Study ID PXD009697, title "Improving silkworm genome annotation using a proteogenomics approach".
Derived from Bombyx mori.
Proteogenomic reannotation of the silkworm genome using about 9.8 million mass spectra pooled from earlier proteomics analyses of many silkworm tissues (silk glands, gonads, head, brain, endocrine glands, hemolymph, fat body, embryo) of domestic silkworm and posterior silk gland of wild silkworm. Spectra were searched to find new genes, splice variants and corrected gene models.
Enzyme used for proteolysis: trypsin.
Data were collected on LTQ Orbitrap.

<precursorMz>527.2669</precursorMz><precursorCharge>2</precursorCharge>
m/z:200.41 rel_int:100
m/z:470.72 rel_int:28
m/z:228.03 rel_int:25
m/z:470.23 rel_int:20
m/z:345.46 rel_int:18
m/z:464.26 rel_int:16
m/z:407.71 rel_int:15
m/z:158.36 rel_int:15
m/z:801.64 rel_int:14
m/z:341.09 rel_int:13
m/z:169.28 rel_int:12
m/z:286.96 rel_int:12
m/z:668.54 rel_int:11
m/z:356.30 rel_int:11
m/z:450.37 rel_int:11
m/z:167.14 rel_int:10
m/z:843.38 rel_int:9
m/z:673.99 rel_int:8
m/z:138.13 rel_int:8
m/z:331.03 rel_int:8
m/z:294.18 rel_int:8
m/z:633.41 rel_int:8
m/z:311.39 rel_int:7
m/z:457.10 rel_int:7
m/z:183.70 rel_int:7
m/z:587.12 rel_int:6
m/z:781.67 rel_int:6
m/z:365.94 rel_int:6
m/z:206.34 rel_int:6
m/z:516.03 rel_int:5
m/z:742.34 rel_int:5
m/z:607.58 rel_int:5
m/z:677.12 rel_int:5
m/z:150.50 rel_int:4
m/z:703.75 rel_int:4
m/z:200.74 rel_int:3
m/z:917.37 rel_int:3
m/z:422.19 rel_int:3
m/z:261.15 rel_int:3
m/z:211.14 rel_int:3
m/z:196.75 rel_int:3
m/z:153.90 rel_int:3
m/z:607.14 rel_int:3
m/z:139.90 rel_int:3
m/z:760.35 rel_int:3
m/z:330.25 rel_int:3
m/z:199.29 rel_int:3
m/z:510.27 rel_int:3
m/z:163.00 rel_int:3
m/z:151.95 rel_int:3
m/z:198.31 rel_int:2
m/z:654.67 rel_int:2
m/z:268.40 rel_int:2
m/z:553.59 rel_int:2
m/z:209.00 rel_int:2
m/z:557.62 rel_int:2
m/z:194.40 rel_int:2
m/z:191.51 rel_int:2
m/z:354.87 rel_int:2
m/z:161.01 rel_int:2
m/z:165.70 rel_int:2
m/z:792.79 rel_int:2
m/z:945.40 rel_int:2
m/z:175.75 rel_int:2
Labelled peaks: 294.18: y2 +FK | 742.34: y6 | 843.38: y7 +T | 422.19: y7++ | 470.72: y8++ +P | 211.14: b2 +LP | 760.35: b7
Putative IDs:
  LPTGN[Deamidated]FEFK, probability 30%
  other, probability 70%
Measured neutral mass: 1052.519 Da